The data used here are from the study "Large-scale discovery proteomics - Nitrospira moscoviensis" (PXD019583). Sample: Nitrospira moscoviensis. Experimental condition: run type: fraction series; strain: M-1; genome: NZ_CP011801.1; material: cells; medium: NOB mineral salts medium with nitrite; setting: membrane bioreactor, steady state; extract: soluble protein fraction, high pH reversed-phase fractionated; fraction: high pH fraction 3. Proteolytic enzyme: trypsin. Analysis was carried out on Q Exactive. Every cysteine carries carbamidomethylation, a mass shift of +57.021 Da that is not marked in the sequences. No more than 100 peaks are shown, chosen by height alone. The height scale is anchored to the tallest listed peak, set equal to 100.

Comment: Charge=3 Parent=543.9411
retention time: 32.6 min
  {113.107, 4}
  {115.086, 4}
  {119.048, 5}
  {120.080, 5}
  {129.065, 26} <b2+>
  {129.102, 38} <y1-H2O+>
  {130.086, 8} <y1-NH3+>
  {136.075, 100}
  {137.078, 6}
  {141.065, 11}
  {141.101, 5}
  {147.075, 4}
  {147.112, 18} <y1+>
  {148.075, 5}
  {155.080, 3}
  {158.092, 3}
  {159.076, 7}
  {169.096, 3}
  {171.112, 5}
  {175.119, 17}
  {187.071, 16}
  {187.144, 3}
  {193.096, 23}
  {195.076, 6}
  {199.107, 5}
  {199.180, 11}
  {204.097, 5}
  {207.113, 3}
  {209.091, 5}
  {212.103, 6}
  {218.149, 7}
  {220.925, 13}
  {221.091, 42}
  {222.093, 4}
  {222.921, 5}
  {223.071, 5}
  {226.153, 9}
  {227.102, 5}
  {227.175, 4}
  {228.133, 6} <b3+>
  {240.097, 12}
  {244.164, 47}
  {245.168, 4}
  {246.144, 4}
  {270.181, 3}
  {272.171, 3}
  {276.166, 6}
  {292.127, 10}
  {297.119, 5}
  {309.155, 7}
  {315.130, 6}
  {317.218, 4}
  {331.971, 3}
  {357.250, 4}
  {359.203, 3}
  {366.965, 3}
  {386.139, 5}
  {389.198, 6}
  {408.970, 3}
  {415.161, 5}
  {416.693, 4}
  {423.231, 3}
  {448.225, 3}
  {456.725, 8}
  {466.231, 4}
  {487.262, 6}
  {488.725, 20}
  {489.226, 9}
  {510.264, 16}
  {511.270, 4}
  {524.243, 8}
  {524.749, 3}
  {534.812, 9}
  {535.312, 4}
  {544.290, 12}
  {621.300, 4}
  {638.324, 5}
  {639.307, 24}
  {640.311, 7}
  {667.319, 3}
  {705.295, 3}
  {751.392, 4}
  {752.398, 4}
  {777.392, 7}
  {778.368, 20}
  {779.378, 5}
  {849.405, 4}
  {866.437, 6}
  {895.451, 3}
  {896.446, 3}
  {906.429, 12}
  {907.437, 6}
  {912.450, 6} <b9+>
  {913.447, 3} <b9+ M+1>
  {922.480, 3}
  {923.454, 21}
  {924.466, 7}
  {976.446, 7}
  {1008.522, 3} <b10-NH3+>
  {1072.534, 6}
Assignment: AGVNNPVLM(ox)LDEVDK
Estimated confidence: 0.90
Elemental formula: C69H116N18O25S
Theoretical neutral mass: 1628.8080 Da
Precursor mass error: -4.0 ppm
Matched intensity: 12%
Protein match: Lon protease (lon, A0A0K2GCP9)
Neutral mass: 1628.801 Da